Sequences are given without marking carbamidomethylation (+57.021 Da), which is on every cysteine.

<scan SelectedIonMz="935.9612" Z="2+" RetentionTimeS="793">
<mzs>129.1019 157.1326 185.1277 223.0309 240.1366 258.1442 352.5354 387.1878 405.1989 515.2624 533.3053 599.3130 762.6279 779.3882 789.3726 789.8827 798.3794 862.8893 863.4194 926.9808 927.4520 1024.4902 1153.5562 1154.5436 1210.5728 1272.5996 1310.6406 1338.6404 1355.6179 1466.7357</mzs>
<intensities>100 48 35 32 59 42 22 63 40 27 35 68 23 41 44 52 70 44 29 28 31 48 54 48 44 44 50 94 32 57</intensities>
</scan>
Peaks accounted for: y3 (405.1989), y11 (1272.5996), y13^2+ (779.3882), b2 (185.1277), b5 (599.3130), b9 (1024.4902), b10 (1153.5562), b11 (1210.5728), b12 (1338.6404), b13 (1466.7357), b14^2+ (798.3794), y1-18 (129.1019), y2-18 (258.1442), y3-18 (387.1878), b14-18^2+ (789.3726), b14-17^2+ (789.8827), a2 (157.1326), a12 (1310.6406), prec-17^2+ (927.4520)
Candidates, best first:
- ALEERPAQEEGQKEEK (99%)
Monoisotopic mass: 1869.9068 Da | Error: +0.5 ppm | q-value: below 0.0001 | Species: Streptococcus pneumoniae | Neutral mass: 1869.908 Da

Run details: The study covers Streptococcus pneumoniae TIGR4 and Streptococcus pneumoniae D39. Sample conditions: strain: TIGR4; genotype: wild type; material: cell lysate; extract: size-exclusion fractions 4-5, >10 kDa, SDS-PAGE band. For digestion, trypsin was used. Analysis was carried out on Q Exactive HF.